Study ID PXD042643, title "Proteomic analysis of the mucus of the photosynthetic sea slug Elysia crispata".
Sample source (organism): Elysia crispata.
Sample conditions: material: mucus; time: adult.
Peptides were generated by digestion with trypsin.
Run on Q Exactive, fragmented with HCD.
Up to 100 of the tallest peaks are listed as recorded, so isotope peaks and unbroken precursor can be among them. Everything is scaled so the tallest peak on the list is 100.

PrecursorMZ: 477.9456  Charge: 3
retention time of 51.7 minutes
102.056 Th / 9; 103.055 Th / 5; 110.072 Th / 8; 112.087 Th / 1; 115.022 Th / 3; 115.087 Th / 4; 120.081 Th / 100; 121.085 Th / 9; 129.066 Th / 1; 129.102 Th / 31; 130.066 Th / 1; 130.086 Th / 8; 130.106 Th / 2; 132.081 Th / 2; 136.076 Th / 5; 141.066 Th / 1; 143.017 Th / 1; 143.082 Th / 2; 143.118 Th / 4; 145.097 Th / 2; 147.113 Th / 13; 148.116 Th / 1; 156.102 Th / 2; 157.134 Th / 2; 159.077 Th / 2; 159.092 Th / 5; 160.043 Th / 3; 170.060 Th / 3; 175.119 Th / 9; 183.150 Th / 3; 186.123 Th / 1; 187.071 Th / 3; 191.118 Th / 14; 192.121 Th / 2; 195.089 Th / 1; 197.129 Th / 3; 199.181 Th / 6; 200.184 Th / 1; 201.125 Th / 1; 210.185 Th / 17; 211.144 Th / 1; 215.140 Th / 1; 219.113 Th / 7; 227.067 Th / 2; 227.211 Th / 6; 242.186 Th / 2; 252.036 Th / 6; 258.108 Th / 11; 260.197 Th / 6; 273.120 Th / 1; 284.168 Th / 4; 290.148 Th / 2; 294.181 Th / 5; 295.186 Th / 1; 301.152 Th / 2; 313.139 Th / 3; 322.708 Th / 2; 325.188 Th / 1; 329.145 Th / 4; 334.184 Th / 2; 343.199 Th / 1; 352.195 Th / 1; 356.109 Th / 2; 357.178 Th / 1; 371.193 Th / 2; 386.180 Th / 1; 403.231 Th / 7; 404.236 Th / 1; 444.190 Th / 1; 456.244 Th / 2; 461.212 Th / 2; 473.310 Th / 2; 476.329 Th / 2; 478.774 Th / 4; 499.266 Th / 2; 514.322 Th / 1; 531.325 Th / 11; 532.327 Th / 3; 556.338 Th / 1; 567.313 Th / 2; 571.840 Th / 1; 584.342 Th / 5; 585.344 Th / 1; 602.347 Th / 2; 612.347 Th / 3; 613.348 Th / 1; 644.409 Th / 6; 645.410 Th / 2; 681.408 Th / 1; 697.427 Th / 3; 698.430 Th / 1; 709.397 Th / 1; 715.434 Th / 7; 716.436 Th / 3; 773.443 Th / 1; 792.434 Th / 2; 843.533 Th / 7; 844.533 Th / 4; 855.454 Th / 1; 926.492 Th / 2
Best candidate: FAADAIKLENVLK (confidence 99%)
Molecular formula: C66H110N16O19
Monoisotopic mass: 1430.8133 Da
Explained intensity: 59%
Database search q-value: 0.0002
Protein match: Transaldolase (RRG08_012317, A0AAE1BB11)
Taxon: Elysia crispata
Residues the ladder does not order: F1-A2, A5-I6, N10-V11
Fragment ions: 102.06 -> imm. E, 115.09 -> internal AA-28, 120.08 -> imm. F, 121.09 -> imm. F+i, 129.10 -> y1-18, 130.09 -> y1-17, 130.11 -> y1-18+i, 143.08 -> internal AA, 147.11 -> y1, 148.12 -> y1+i, 159.08 -> internal AD-28, 187.07 -> internal AD, 191.12 -> a2, 192.12 -> a2+i, 219.11 -> b2, 242.19 -> y2-18, 258.11 -> internal AAD, 260.20 -> y2, 290.15 -> b3, 329.15 -> internal AADA, 357.18 -> internal LEN, 371.19 -> internal ADAI, 456.24 -> internal LENV, 473.31 -> y4, 514.32 -> y9^2, 571.84 -> y10^2, 584.34 -> y5-18, 585.34 -> y5-18+i, 602.35 -> y5, 697.43 -> y6-18, 698.43 -> y6-18+i, 715.43 -> y6, 716.44 -> y6+i, 843.53 -> y7, 844.53 -> y7+i